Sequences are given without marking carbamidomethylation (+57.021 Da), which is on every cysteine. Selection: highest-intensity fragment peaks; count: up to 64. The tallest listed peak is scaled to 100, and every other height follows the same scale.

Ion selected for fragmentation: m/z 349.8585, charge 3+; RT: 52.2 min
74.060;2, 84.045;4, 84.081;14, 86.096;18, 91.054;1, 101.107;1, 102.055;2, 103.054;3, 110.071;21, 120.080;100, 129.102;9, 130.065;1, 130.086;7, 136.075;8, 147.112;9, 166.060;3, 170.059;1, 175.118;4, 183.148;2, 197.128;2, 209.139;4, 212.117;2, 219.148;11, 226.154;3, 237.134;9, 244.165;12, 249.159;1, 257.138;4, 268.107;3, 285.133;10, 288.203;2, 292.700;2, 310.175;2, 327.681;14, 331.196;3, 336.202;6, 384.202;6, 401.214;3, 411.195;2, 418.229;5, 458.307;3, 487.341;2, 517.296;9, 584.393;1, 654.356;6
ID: FVFHVSSPK - confident
Mods: none; Monoisotopic mass: 1046.5549 Da; Matched intensity: 78%; Backbone bonds with an ion: 7 of 8; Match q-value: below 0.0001; Precursor neutral mass: 1046.554 Da; Stretches of unproven order: F1-V2
Assignments: imm(F) at 120.080, imm(H) at 110.071, y6^2 at 327.681, imm(K-NH3) at 84.081, y2 at 244.165, a2 at 219.148, internal FH at 285.133, y5 at 517.296, y1 at 147.112, y1-H2O at 129.102, internal HV at 237.134, y1-NH3 at 130.086, internal VFH at 384.202, y6 at 654.356, y4 at 418.229, internal HV-CO at 209.139, internal FH-CO at 257.138, y7^2 at 401.214, y2-H2O at 226.154, y3 at 331.196, y1^2 at 74.060, internal HVSS at 411.195, imm(K) at 101.107

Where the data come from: The sample was taken from Mytilus edulis. Peptides were produced with trypsin as the protease. Recorded on Q Exactive.